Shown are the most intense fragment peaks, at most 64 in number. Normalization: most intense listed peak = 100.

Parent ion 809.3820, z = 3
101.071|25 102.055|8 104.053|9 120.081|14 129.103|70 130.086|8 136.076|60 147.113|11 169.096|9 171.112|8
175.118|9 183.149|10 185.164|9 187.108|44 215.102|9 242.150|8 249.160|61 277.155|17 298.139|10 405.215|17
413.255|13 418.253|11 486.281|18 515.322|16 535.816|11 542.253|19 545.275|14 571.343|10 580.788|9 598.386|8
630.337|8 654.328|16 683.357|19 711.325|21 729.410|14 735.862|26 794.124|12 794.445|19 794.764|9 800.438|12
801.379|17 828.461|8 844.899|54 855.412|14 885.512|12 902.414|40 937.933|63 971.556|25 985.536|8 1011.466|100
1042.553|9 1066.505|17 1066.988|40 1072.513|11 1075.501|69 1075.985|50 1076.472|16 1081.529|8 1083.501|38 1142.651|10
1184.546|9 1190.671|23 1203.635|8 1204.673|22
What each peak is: 1011.466: y_17++, 1075.501: y_18++, 937.933: y_16++, 249.160: a_2+, 136.076: imm(Y), 844.899: y_14++, 902.414: y_15++, 1066.988: y_18-NH3++, 735.862: y_12++, 101.071: imm(Q), 801.379: y_13++, 405.215: b_3+, 277.155: b_2+, 654.328: y_11++, 545.275: y_9++, 120.081: imm(F), 418.253: y_3+, 1072.513: y_9-NH3+, 104.053: imm(M), 169.096: internal-AP, 175.118: y_1+, 580.788: y_10++, 242.150: internal-IQ
Ranked matches: {"YIQFADSMYFAPAQPYDRSR": "99%"}
Modified residues: none; Formula: C111H156N28O32S; Calculated mass: 2425.1161 Da; Precursor mass error: +3.3 ppm; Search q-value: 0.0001; Protein match: Methyl-coenzyme M reductase subunit gamma (mcrG, Q6LWZ6); Measured neutral mass: 2425.124 Da; Residues whose order the peaks leave open: Y1-I2, P12-D17, R18-S19

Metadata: The study covers Nitratidesulfovibrio vulgaris str. Hildenborough and Methanococcus maripaludis S2. Recorded for this sample: treatment: monoculture; material: whole cells; medium: CCMA medium, anaerobic, 37 °C; time: stationary phase. The peptides come from proteins digested with trypsin. Instrument: Orbitrap Exploris 480; fragmentation: HCD.